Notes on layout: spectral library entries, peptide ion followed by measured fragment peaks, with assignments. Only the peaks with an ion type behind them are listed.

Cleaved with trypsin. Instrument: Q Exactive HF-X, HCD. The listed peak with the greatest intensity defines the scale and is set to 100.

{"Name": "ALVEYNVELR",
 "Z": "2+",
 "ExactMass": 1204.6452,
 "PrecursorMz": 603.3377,
 "mz": [1021.544, 922.474, 793.432, 630.367, 516.321, 417.254, 413.246, 288.207, 284.201, 185.131, 175.121, 157.136, 136.078, 102.057],
 "abundance": [63, 96, 74, 28, 12, 15, 5, 22, 20, 100, 37, 89, 9, 6],
 "label": ["y8", "y7", "y6", "y5", "y4", "y3", "b4", "y2", "b3", "b2", "y1", "a2", "imm(Y)", "imm(E)"]}
Probability correct: 99%

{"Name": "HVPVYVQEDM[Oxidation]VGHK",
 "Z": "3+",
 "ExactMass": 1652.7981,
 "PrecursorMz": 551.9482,
 "mz": [1221.578, 1058.514, 959.441, 942.409, 895.440, 831.376, 813.365, 767.380, 709.353, 702.335, 695.399, 638.335, 596.328, 568.330, 471.711, 471.222, 459.266, 440.268, 433.262, 360.196, 341.197, 284.176, 237.138, 228.138, 209.143, 197.131, 169.136, 147.115, 136.078, 130.088, 129.104, 110.073, 101.073],
 "abundance": [9, 10, 21, 19, 10, 29, 7, 14, 14, 20, 18, 9, 69, 8, 11, 8, 13, 7, 39, 34, 15, 9, 100, 6, 89, 30, 27, 23, 53, 10, 13, 36, 15],
 "label": ["y10", "y9", "y8", "y8-NH3", "y8-CH4SO", "y7", "y7-H2O", "y7-CH4SO", "y12²⁺", "y6", "b6", "y6-CH4SO", "b5", "a5", "y8-NH3²⁺", "y8-H2O²⁺", "internal VPVY", "y4", "b4", "internal PVY", "y3", "y2", "b2", "internal VQ", "a2", "internal VP", "internal VP-CO", "y1", "imm(Y)", "y1-NH3", "y1-H2O", "imm(H)", "imm(Q)"]}
Probability correct: 99%